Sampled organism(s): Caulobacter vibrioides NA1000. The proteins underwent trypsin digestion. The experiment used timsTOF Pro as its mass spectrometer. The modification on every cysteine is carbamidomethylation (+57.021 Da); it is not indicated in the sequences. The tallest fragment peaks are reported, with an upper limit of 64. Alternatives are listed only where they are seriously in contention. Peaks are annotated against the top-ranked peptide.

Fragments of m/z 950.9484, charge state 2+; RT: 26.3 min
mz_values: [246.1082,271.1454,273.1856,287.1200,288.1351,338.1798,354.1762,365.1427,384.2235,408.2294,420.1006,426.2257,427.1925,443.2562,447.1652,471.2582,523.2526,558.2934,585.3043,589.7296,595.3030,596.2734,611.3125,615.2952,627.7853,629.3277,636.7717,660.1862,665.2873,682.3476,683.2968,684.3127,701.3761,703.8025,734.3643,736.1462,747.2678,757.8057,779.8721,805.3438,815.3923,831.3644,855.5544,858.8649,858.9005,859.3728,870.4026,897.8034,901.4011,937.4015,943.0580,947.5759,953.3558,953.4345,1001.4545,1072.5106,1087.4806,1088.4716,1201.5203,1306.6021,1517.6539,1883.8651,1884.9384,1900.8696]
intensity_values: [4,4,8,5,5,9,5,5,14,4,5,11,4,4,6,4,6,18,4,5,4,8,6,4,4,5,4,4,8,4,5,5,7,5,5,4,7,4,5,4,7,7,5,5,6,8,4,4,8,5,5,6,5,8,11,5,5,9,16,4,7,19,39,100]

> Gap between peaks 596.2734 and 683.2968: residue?
The gap equals 87.0234 and corresponds to serine (S), which has a residue mass of 87.0320.

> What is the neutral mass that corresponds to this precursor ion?
A neutral mass of 1899.882 Da follows from (m/z − 1.00728) × 2.

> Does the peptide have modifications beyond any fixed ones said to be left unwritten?
Modifications to report: none.

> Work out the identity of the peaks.
338.1798  y2
596.2734  y4
683.2968  y5
901.4011  y7
1087.4806  y9
1201.5203  y10
636.7717  y11²⁺
1517.6539  y14
858.8649  y16²⁺
384.2235  b4
471.2582  b5
558.2934  b6
629.3277  b7
665.2873  y5-H2O
627.7853  y11-H2O²⁺
611.3125  b7-H2O
682.3476  b8-H2O
1900.8696  precursor
246.1082  internal-SSA
859.3728  y16²⁺ 13C

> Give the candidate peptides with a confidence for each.
AIAQSSAANGEAFSEEYR
Probability correct: 0.90
Other possibilities: none close

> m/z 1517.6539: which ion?
mz=1517.6539; ion=y14; description=the last 14 residues (SSAANGEAFSEEYR), charge 1+

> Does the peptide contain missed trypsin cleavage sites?
No, none.

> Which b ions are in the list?
b4, b5, b6 and b7.